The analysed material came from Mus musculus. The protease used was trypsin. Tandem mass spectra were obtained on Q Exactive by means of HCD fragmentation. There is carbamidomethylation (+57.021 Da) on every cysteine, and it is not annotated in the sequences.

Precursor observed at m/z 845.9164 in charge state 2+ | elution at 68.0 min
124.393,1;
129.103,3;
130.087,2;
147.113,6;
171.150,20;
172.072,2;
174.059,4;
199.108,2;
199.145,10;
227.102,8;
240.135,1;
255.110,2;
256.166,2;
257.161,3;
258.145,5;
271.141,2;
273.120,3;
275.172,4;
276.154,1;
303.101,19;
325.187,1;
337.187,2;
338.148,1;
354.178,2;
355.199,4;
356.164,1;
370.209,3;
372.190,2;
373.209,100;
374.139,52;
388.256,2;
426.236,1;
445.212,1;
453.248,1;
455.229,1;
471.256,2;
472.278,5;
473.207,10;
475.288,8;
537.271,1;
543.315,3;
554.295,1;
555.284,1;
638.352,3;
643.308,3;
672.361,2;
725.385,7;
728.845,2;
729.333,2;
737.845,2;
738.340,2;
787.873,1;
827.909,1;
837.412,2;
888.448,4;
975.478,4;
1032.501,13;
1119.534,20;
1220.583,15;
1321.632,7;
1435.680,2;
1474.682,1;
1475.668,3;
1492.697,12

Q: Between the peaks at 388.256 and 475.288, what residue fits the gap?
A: For a gap of 87.032, the match is serine (S), with residue mass 87.032.

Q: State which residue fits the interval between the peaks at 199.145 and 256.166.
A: The gap is 57.021, which matches glycine (G), residue mass 57.021.

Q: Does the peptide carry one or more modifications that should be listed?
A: The answer is no.

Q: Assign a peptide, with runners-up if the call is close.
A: VVGNTTSGSYSYSIQK
Assignment confidence: high

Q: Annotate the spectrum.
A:
- a2, 171.150
- y10, 1119.534
- y11, 1220.583
- y9, 1032.501
- y14, 1492.697
- b2, 199.145
- y4, 475.288
- y12, 1321.632
- y6, 725.385
- y1, 147.113
- y2-NH3, 258.145
- y7, 888.448
- y2, 275.172
- y8, 975.478
- y5, 638.352
- y14-NH3, 1475.668
- int. GNT, 273.120
- b4, 370.209
- y2-H2O, 257.161
- y1-H2O, 129.103
- y14-NH3++, 738.340
- y1-NH3, 130.087
- int. VGN, 271.141
- y3, 388.256
- y14-H2O++, 737.845
- b3, 256.166
- int. GN, 172.072
- b5, 471.256
- p-NH3++, 837.412
- int. VGNT, 372.190
- y13, 1435.680
- int. GNT-H2O, 255.110
- y14-H2O, 1474.682
- y15-NH3++, 787.873
- b5-H2O, 453.248
- b6-H2O, 554.295
- b6-NH3, 555.284

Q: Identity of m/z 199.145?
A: It is b2 at m/z 199.145: the first 2 residues (VV), charge 1+.

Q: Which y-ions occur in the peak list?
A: y1, y2, y3, y4, y5, y6, y7, y8, y9, y10, y11, y12, y13 and y14.

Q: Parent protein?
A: Dimethylglycine dehydrogenase, mitochondrial (Dmgdh, Q9DBT9), residues 789 to 804.